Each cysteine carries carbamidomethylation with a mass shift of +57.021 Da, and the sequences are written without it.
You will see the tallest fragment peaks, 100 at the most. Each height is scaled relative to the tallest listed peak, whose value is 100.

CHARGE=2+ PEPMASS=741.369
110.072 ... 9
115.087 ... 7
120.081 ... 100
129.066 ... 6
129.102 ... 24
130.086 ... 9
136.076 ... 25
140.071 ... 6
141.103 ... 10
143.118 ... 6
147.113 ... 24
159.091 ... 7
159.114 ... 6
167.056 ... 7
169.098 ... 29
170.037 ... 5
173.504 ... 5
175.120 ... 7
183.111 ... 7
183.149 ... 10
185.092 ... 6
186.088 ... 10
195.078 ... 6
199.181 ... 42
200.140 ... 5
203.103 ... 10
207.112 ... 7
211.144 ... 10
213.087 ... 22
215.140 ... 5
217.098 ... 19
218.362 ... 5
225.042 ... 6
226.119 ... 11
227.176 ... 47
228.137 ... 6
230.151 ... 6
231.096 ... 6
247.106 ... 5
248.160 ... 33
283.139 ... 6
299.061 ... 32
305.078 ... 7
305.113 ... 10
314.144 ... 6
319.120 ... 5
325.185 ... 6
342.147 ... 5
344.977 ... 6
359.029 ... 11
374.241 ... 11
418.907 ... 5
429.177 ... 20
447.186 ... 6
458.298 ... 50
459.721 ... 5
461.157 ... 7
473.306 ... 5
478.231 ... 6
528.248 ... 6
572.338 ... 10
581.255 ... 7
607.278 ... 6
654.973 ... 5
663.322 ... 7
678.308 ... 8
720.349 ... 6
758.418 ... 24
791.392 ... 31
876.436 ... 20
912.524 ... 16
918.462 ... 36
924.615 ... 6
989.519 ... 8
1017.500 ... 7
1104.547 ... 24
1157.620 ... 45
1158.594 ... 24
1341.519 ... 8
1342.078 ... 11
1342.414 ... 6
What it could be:
1. ETFSVCWNPITK (confidence 90%)
Mods: only the fixed ones
Elemental formula: C67H100N16O20S
Calculated monoisotopic mass: 1480.7021 Da
Matched intensity: 38%
Backbone bonds with an ion: 9 of 11
From protein: Peroxin-7 (SMACR_00888, A0A8S8ZPW1)
Order taken from the database: E1-T2, P9-I10
Ion assignments: 120.081 immonium F, 129.102 y1-H2O, 130.086 y1-NH3, 147.113 y1, 159.091 immonium W, 203.103 a2, 213.087 b2-H2O, 230.151 y2-H2O, 231.096 b2, 248.160 y2, 325.185 int. NPI, 447.186 b4-H2O, 458.298 y4, 459.721 y7++, 461.157 int. CWN, 572.338 y5, 758.418 y6, 918.462 y7, 1017.500 y8, 1104.547 y9

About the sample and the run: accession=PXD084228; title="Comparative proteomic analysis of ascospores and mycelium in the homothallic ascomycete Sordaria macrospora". In terms of species, the sample is from Sordaria macrospora. Sample conditions: genotype: wild type; medium: SWG medium. Proteolysis: trypsin. Which instrument and fragmentation? Q Exactive HF and HCD.